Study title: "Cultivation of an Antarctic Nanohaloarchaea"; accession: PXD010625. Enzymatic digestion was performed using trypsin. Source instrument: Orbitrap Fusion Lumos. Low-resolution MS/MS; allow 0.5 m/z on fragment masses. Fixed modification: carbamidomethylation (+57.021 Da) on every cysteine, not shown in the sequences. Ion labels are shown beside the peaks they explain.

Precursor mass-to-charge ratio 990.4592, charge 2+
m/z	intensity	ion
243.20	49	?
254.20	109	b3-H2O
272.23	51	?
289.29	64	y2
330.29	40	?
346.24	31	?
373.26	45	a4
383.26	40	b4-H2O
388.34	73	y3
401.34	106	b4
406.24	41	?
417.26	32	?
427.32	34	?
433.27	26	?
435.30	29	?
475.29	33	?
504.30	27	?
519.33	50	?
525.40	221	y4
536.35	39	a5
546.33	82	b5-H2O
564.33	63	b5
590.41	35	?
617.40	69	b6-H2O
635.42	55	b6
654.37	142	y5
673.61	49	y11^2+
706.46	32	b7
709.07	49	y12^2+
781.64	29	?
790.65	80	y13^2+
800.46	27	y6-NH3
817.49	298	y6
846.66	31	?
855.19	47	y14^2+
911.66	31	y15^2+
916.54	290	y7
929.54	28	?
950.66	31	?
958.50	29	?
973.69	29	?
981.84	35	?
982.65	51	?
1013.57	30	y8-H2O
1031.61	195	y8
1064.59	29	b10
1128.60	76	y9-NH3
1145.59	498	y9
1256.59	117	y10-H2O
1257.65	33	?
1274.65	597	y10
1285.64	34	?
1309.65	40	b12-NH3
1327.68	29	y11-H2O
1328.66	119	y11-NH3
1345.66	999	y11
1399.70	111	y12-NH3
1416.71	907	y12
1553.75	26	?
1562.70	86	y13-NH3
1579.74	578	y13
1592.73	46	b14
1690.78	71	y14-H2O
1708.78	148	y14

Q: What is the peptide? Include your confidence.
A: ASLEYAAENDVYEHVNR (99%)

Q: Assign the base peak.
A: m/z 1345.66: y11, the last 11 residues (AENDVYEHVNR), charge 1+.

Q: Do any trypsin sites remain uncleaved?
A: Count: 0.